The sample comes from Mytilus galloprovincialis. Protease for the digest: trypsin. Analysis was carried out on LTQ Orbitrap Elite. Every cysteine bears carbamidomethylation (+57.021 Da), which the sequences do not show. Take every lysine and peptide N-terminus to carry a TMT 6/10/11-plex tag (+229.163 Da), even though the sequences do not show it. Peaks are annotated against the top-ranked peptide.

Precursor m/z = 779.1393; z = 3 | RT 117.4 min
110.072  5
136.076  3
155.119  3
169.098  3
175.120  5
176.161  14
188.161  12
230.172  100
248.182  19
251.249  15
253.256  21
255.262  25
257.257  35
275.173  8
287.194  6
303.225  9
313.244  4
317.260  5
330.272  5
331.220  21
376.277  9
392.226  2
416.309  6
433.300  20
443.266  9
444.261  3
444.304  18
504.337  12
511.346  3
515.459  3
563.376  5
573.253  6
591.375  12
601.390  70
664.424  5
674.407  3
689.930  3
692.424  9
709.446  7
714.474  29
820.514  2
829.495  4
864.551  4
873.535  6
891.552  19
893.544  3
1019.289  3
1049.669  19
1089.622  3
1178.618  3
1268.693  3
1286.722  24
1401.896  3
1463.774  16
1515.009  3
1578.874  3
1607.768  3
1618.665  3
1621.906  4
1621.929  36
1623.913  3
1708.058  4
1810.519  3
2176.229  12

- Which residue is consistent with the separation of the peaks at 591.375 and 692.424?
  That is a gap of 101.049, so it matches threonine (T) (residue mass 101.048).

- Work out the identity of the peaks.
  y1 +K 376.277, y2 +G 433.300, y3 +A 504.337, y4 +P 601.390, y5 +L 714.474, y6 +D 829.495, y11 1286.722, b1 +T 331.220, b2 +L 444.304, b3 +F 591.375, b4 +T 692.424, b11 1621.929, b4-H2O 674.407, a1 303.225, a2 416.309, a3 563.376, a4 664.424, int PA 169.098, int PTGTTD 573.253, whole tag 230.172

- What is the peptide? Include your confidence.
  TLFTKPTGTTDLPAGK
Probability: 99%